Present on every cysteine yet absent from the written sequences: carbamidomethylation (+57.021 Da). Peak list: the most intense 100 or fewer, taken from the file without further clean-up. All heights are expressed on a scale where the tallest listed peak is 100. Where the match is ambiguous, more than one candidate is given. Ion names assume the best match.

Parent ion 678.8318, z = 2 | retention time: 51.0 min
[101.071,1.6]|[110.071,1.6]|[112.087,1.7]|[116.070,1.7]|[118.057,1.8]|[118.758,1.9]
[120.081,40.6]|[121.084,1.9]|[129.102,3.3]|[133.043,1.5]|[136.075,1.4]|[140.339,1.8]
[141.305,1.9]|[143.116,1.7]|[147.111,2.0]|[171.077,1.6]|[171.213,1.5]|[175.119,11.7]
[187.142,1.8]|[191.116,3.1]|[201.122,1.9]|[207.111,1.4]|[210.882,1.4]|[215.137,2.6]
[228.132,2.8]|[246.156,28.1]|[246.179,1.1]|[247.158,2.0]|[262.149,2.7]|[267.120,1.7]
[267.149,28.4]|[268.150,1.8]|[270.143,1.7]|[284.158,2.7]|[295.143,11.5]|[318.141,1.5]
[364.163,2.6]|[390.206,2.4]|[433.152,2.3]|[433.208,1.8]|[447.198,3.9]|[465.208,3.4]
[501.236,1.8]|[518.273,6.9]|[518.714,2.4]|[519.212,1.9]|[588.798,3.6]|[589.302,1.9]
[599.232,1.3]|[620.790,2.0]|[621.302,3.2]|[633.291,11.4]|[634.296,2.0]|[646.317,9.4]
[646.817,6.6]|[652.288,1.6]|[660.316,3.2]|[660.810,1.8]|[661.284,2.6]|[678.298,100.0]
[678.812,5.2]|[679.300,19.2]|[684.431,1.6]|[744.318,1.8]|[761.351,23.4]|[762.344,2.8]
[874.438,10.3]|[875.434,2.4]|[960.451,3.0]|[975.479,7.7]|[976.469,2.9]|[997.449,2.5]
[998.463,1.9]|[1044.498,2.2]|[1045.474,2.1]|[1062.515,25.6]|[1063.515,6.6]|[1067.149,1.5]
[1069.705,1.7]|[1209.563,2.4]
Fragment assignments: 175.119 = y1, 262.149 = y2, 390.206 = y3, 518.273 = y4, 633.291 = y5, 761.351 = y6, 874.438 = y7, 975.479 = y8, 1062.515 = y9, 1209.563 = y10, 295.143 = b2, 501.236 = y4-17, 744.318 = y6-17, 1044.498 = y9-18, 1045.474 = y9-17, 364.163 = b3-18, 465.208 = b4-18, 267.149 = a2, 187.142 = internal TI-28, 215.137 = internal TI, 101.071 = immonium Q, 112.087 = immonium R-17, 120.081 = immonium F, 121.084 = immonium F isotope, 268.150 = a2 isotope, 634.296 = y5 isotope, 875.434 = y7 isotope, 1063.515 = y9 isotope
Suggested sequence: FFSTIQDQQSR (very strong, 99%)
Formula: C59H89N17O20
Bonds covered: 10 of 10

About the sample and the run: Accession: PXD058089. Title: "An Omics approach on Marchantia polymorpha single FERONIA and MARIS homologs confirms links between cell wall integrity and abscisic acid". The sample analysed here came from Marchantia polymorpha. Recorded for this sample: run type: fraction series; material: thallus with rhizoids; pooled conditions: Tak-1, Tak-2, Mpfer-1, Mpmri-1; extract: strong cation exchange fractionation; fraction: SCX fraction 7. Digestion: trypsin. Data were collected with HCD fragmentation on Q Exactive Plus.